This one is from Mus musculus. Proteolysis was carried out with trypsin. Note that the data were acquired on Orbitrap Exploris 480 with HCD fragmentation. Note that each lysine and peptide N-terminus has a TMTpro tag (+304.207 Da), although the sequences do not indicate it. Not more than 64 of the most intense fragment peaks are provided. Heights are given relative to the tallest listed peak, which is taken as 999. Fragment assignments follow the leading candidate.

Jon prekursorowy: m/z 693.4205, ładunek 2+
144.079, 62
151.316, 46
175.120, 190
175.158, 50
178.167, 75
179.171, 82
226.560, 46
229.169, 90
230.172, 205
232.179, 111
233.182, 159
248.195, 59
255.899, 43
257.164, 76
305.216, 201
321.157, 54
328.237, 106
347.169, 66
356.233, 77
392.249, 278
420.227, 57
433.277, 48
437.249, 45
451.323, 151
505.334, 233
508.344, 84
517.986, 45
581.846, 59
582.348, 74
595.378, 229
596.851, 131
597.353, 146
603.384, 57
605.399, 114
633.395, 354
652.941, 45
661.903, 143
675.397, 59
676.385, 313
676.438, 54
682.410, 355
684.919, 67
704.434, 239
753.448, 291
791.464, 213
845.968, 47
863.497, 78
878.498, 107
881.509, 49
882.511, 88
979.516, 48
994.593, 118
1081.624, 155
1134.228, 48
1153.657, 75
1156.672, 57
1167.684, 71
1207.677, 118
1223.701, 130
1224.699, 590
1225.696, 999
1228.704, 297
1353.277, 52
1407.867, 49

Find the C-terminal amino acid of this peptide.
Lysine, symbol K.

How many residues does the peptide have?
Number of residues: 8.

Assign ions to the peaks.
| m/z | ion |
|---|---|
| 305.216 | tag ion |
| 392.249 | b1 |
| 451.323 | y1 |
| 505.334 | b2 |
| 508.344 | y2 |
| 595.378 | y3 |
| 605.399 | a3 |
| 633.395 | b3 |
| 676.438 | a4 |
| 682.410 | y4 |
| 704.434 | b4 |
| 753.448 | y5 |
| 791.464 | b5 |
| 863.497 | y6-H2O |
| 878.498 | b6 |
| 881.509 | y6 |
| 994.593 | y7 |

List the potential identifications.
SLQASSGK
Probability: 99%

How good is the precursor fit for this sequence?
Using the theoretical m/z of 693.4158, one obtains an error of +6.7 ppm.

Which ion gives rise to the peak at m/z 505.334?
m/z 505.334 is assigned as b2, that is, the first 2 residues (SL), charge 1+.

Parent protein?
Spectrin repeat containing, nuclear envelope 2 (Syne2, Q6DFZ2), residues 1712 to 1719.